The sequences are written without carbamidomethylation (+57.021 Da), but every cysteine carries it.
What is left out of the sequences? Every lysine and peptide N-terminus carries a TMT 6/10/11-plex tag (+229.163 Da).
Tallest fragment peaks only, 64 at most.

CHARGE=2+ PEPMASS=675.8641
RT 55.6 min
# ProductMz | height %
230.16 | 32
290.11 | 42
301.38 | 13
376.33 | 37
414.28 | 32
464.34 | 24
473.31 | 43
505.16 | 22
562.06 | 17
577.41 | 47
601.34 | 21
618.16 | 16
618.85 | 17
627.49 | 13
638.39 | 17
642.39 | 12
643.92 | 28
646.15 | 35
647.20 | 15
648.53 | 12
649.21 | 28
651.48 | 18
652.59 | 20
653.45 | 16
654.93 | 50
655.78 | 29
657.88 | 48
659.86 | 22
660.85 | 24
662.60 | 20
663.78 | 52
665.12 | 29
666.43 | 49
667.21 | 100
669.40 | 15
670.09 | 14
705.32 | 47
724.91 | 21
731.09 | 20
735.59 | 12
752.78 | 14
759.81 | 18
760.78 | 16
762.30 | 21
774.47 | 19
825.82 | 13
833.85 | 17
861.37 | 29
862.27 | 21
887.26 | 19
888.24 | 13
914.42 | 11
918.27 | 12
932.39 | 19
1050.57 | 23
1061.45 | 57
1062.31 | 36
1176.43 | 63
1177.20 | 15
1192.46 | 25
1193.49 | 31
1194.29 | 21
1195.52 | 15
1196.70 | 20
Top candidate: AYLQGVAEDR (confident)
Modifications: only the fixed ones
Share of listed intensity explained: 34%
Cleavages seen: 9 of 9
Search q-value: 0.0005
Peak assignments: y2 at 290.11; b2 at 464.34; b3 at 577.41; y6 at 646.15; y6 M+1 at 647.20; precursor-H2O++ at 666.43; b4 at 705.32; b5 at 762.30; y7 at 774.47; b6 at 861.37; y8 at 887.26; y8 M+1 at 888.24; b7-H2O at 914.42; b7 at 932.39; y9 at 1050.57; b8 at 1061.45; b8 M+1 at 1062.31; b9 at 1176.43

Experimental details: The study's record names Homo sapiens and Mus musculus. Recorded for this sample: material: hippocampus; tmt channels: Ubqln2 knockout and wild type littermates mixed; method: TMT10-plex SPS-MS3, Orbitrap Fusion; fraction: 4. The peptides result from digestion with trypsin. Fragmentation type: CID. Fragment tolerance: 0.5 m/z.